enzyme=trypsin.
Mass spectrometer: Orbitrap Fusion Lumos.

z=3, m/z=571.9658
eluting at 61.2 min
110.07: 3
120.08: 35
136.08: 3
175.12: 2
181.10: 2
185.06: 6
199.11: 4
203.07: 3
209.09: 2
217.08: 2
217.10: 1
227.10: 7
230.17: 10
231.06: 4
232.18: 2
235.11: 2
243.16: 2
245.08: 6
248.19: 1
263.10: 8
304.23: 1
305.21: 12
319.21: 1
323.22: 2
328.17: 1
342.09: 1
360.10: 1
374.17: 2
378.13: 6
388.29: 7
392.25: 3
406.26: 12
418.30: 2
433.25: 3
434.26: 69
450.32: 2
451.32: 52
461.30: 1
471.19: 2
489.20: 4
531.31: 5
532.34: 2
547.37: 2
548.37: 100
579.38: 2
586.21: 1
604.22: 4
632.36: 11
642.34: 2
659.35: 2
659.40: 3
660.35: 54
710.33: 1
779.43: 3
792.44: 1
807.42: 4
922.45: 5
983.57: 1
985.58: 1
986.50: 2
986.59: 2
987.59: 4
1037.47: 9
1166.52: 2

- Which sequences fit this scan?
  #1 [TMTpro]-EPEFDDEPK[TMTpro] | 0.99

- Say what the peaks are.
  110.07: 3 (?)
120.08: 35 (immonium F)
136.08: 3 (?)
175.12: 2 (?)
181.10: 2 (?)
185.06: 6 (?)
199.11: 4 (internal PE-CO)
203.07: 3 (internal DD-CO)
209.09: 2 (internal PE-H2O)
217.08: 2 (internal DE-CO)
217.10: 1 (?)
227.10: 7 (internal PE)
230.17: 10 (?)
231.06: 4 (internal DD)
232.18: 2 (?)
235.11: 2 (internal FD-CO)
243.16: 2 (?)
245.08: 6 (internal DE)
248.19: 1 (?)
263.10: 8 (internal FD)
304.23: 1 (?)
305.21: 12 (tag ion)
319.21: 1 (?)
323.22: 2 (?)
328.17: 1 (?)
342.09: 1 (internal DDE-H2O)
360.10: 1 (internal DDE)
374.17: 2 (internal PEF)
378.13: 6 (internal FDD)
388.29: 7 (?)
392.25: 3 (?)
406.26: 12 (a1)
418.30: 2 (?)
433.25: 3 (?)
434.26: 69 (b1)
450.32: 2 (?)
451.32: 52 (y1)
461.30: 1 (?)
471.19: 2 (?)
489.20: 4 (internal PEFD)
531.31: 5 (b2)
532.34: 2 (?)
547.37: 2 (?)
548.37: 100 (y2)
579.38: 2 (?)
586.21: 1 (?)
604.22: 4 (internal PEFDD)
632.36: 11 (a3)
642.34: 2 (b3-H2O)
659.35: 2 (?)
659.40: 3 (y3-H2O)
660.35: 54 (b3)
710.33: 1 (?)
779.43: 3 (a4)
792.44: 1 (y4)
807.42: 4 (b4)
922.45: 5 (b5)
983.57: 1 (?)
985.58: 1 (?)
986.50: 2 (?)
986.59: 2 (?)
987.59: 4 (?)
1037.47: 9 (b6)
1166.52: 2 (b7)